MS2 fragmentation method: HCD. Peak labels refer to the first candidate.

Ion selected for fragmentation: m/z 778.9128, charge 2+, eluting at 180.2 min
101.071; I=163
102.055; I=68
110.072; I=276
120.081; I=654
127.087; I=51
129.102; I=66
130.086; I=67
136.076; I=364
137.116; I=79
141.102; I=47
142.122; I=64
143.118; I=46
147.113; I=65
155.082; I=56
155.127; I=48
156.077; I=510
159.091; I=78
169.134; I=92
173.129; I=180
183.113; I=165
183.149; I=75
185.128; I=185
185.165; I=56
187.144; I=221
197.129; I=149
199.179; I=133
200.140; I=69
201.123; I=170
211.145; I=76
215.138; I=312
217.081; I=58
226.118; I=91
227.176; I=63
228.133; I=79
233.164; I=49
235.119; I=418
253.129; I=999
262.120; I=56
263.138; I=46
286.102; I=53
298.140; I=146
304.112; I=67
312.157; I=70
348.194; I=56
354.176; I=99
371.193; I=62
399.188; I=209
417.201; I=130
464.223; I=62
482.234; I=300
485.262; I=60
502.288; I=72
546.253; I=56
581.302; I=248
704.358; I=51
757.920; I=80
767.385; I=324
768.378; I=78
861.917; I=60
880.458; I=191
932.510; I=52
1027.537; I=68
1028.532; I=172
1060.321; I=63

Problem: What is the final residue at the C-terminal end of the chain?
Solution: H = histidine.

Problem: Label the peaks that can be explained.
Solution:
156.077,y1+ +H
253.129,y2+ +P
354.176,y3+ +T
482.234,y5+ +GA
581.302,y6+ +V
767.385,y7+ +W
880.458,y8+ +L
1027.537,y9+ +F
215.138,b2+ +LT
417.201,b4+ +DS
235.119,y2-H2O+
464.223,y5-H2O+
197.129,b2-H2O+
312.157,b3-H2O+
399.188,b4-H2O+
187.144,a2+
173.129,internal SL-CO
183.113,internal SL-H2O
201.123,internal SL
217.081,internal TD
228.133,internal VGA
286.102,internal TDS-H2O
304.112,internal TDS
110.072,immonium H
120.081,immonium F
159.091,immonium W

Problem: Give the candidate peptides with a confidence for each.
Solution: LTDSLFLWVGATPH [99%]

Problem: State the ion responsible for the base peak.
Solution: At m/z 253.129 the ion is y2+, which denotes the last 2 residues (PH), charge 1+.